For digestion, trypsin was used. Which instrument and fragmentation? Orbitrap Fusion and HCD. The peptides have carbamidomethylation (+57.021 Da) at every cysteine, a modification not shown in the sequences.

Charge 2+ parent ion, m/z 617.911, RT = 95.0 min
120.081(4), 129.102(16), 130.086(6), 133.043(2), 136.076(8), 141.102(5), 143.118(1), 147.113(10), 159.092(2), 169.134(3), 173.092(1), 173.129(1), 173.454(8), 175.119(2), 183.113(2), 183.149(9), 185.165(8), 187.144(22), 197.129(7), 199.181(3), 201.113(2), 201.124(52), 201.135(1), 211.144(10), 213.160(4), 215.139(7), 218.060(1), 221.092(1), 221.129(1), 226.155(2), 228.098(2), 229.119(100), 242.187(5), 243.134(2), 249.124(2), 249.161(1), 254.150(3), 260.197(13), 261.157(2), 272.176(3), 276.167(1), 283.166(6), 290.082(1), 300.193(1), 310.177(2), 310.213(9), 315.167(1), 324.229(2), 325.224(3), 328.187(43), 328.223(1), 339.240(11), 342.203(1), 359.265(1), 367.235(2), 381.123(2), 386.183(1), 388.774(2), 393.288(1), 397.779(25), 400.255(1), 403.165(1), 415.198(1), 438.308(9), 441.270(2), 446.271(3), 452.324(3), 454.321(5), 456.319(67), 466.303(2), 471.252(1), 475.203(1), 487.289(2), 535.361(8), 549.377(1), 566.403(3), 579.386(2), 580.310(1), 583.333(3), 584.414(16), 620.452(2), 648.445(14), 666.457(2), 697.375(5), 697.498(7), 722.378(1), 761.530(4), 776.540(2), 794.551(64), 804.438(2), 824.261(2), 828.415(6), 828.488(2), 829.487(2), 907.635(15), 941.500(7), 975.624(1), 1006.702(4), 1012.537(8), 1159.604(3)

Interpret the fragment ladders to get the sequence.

Precursor m/z 617.911, charge 2+, neutral mass 1233.807 Da.

Starting from water plus a proton (19.018), the y series reads from the C-terminus:
y1 147.113: +128.095 = K
y2 260.197: +113.084 = L/I
y3 359.265: +99.068 = V
y4 456.319: +97.054 = P
y5 584.414: +128.095 = K
y6 697.498: +113.084 = L/I
y7 794.551: +97.053 = P
y8 907.635: +113.084 = L/I
y9 1006.702: +99.067 = V
Between the last y ion and the whole peptide (MH+): 228.11 = a mass that would fit D + L/I, or E + V, or M + P

Start at 1.007 (a proton) and follow the b series from the N-terminus:
b2 229.119: +228.112 = a mass that would fit D + L/I, or E + V, or M + P
b3 328.187: +99.068 = V
b4 441.270: +113.083 = L/I
b? 975.624: +534.354 = a gap, not read here
Last b ion to whole peptide (MH+, less water): 241.18 = a mass that would fit K + L/I

Sequence with mass gaps: [228.112]VLPLKPVLK. Read L as L or I.

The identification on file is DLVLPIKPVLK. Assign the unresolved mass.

DL accounts for the 228.112 gap (calc. 228.111).
The peptide's calculated mass is 1233.806 Da.

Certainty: secure, 99%
Matched peaks:
| m/z | ion |
|---|---|
| 147.11 | y1 +K |
| 260.20 | y2 +L |
| 359.27 | y3 +V |
| 456.32 | y4 +P |
| 584.41 | y5 +K |
| 697.50 | y6 +I |
| 794.55 | y7 +P |
| 397.78 | y7^2+ |
| 907.64 | y8 +L |
| 454.32 | y8^2+ |
| 1006.70 | y9 +V |
| 229.12 | b2 +DL |
| 328.19 | b3 +V |
| 441.27 | b4 +L |
| 975.62 | b9 |
| 129.10 | y1-H2O |
| 130.09 | y1-NH3 |
| 242.19 | y2-H2O |
| 438.31 | y4-H2O |
| 310.18 | b3-H2O |
| 201.12 | a2 |
| 300.19 | a3 |
| 169.13 | internal-PV-CO |
| 183.15 | internal-LP-CO |
| 185.17 | internal-LV-CO |
| 197.13 | internal-PV |
| 211.14 | internal-LP |
| 213.16 | internal-LV |
| 226.16 | internal-KP |
| 310.21 | internal-VLP |
| 324.23 | internal-LPI |
| 325.22 | internal-KPV |
| 339.24 | internal-PIK |
| 452.32 | internal-LPIK |
| 535.36 | internal-PIKPV |
| 648.45 | internal-PIKPVL |